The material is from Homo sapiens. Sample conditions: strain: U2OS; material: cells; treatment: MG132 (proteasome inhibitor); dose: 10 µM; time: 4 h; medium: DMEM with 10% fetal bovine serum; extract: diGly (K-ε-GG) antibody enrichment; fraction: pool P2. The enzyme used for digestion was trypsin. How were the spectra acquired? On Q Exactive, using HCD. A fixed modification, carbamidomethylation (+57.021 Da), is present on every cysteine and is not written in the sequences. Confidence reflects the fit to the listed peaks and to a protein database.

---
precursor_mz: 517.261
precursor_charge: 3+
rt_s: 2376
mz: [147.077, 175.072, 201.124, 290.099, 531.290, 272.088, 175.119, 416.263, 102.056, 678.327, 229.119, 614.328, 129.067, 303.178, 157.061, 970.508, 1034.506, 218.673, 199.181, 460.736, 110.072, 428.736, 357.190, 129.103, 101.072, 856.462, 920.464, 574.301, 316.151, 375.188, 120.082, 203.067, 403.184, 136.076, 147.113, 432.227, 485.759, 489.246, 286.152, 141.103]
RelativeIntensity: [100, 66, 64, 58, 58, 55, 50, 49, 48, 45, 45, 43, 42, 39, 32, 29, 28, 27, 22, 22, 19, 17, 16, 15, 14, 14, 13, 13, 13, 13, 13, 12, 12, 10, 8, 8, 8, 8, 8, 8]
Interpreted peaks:
- y1+, 175.12
- y2+, 303.18
- y3+, 416.26
- y4+, 531.29
- y5+, 678.33
- y6+, 920.46
- y6++, 460.74
- y7+, 1034.51
- y8++, 574.30
- b2+, 175.07
- b3+, 290.10
- b4+, 403.18
- y2-NH3+, 286.15
- y5-CH4SO+, 614.33
- y6-CH4SO+, 856.46
- y6-CH4SO++, 428.74
- y7-CH4SO+, 970.51
- b2-H2O+, 157.06
- b3-H2O+, 272.09
- a2+, 147.08
- a4+, 375.19
- DL-CO internal, 201.12
- SD internal, 203.07
- DL internal, 229.12
- SDL internal, 316.15
- NK[GG] internal, 357.19
- immonium Q, 101.07
Proposed sequence: SSDLINK[GG]M[Oxidation]DLQR, confident
Mods: a diglycine remnant of ubiquitin on K7 and oxidation on M8 | Chemical formula: C62H108N20O24S | Matched intensity: 80% | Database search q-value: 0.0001 | Source protein: UPF0606 protein KIAA1549 (KIAA1549, Q9HCM3) | Precursor neutral mass: 1548.761 Da | Residues the ladder does not order: none